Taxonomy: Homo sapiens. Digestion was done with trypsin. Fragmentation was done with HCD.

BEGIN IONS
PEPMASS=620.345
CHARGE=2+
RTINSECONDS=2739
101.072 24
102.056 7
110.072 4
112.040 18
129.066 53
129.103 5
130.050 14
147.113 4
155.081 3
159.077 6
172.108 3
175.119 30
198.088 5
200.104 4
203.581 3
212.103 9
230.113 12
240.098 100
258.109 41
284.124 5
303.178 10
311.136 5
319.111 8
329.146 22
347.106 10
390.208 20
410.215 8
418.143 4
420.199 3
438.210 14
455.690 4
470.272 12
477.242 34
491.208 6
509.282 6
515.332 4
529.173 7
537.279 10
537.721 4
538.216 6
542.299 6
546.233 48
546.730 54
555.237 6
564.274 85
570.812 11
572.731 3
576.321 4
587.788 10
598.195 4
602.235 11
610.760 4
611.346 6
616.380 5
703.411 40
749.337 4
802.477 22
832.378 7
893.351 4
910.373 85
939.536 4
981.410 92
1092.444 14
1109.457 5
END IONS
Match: VGGSHVSTAAVVR
Posterior probability: 99%
Modifications: none
Chemical formula: C52H90N18O17
Bond coverage: 8 of 12
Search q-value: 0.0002
Source protein: Probable D-lactate dehydrogenase, mitochondrial (LDHD, Q86WU2)
Marked peaks: immonium H = 110.072; a2 = 129.103; y1 = 175.119; a5 = 410.215; b5-H2O = 420.199; b5 = 438.210; y9++ = 470.272; a6 = 509.282; y5 = 515.332; b6 = 537.279; y11++ = 542.299; y12++ = 570.812; p-H2O++ = 611.346; y6 = 616.380; y7 = 703.411; y8 = 802.477; y9 = 939.536